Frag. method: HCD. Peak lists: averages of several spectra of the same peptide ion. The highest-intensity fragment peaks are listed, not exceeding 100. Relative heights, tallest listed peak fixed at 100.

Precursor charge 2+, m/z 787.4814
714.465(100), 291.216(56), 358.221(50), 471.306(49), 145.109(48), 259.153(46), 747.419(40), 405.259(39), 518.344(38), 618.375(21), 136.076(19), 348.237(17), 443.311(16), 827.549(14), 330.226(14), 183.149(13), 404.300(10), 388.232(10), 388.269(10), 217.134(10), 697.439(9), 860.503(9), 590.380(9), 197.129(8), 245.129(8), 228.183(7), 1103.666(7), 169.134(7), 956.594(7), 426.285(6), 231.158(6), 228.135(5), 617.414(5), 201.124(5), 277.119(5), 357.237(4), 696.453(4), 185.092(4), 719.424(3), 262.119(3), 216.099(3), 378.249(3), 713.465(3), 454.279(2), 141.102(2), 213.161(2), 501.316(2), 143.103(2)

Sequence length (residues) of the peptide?
11 residues.

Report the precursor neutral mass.
Result 1572.948 Da; calc: (m/z − 1.00728) × 2.

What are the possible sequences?
[+144.1021]-NVLFEIPVLNK[+144.1021] 99%

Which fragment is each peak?
145.109 whole tag; 169.134 internal PV-28; 197.129 internal PV; 213.161 internal VL; 228.135 internal LN; 231.158 a1; 259.153 b1; 277.119 internal FE; 291.216 y1; 330.226 a2; 358.221 b2; 388.232 y2-17; 405.259 y2; 443.311 a3; 454.279 b3-17; 471.306 b3; 501.316 y3-17; 518.344 y3; 590.380 a4; 617.414 y4; 618.375 b4; 697.439 y5-17; 714.465 y5; 719.424 a5; 747.419 b5; 827.549 y6; 860.503 b6; 956.594 y7; 1103.666 y8

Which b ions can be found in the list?
b1, b2, b3, b4, b5 and b6.